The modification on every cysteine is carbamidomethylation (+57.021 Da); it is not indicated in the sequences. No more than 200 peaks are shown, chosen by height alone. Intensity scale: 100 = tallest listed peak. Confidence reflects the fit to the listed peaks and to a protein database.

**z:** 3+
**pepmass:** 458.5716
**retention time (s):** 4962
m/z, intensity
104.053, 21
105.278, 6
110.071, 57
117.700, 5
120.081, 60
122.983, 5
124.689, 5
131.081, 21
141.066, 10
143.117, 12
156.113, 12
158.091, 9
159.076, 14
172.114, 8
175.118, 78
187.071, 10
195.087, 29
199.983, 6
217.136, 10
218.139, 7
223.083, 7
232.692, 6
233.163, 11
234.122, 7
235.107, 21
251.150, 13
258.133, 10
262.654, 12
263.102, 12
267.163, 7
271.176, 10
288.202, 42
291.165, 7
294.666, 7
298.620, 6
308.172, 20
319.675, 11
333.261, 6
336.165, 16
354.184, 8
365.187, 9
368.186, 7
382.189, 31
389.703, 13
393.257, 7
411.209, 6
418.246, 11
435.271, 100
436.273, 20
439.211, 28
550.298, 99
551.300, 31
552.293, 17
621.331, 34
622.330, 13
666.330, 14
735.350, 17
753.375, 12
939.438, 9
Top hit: MLHGIGGSADFLR (0.99)
Modifications: none | Elemental formula: C60H96N18O17S | Error: +0.6 ppm | Share of listed intensity explained: 80% | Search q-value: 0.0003 | Protein: Acetyl-CoA hydrolase (DASC09_051350, A0AAV5QSB4) | Observed mass: 1372.693 Da | Order not fixed by the main ion series: M1-H3
Fragment annotation:
  175.12 y1
  288.20 y2
  435.27 y3
  550.30 y4
  621.33 y5
  382.19 b3
  439.21 b4
  552.29 b5
  666.33 b7
  753.38 b8
  939.44 b10
  158.09 y1-NH3
  271.18 y2-NH3
  418.25 y3-NH3
  735.35 b8-H2O
  368.19 b8-H2O²⁺
  217.14 a2
  131.08 internal SA-CO
  141.07 internal SA-H2O
  159.08 internal SA
  187.07 internal AD
  195.09 internal HG
  235.11 internal DF-CO
  251.15 internal LH
  263.10 internal DF
  308.17 internal LHG
  104.05 immonium M
  110.07 immonium H
  120.08 immonium F
  436.27 y3 13C
  551.30 y4 13C
  622.33 y5 13C

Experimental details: Sample species: Saccharomycopsis capsularis. Sample conditions: strain: CBS7262; material: cells; time: vegetative growth, 3 days; medium: YPD agar. The digestion used trypsin. The instrument in this experiment was Q Exactive; ions were fragmented by HCD.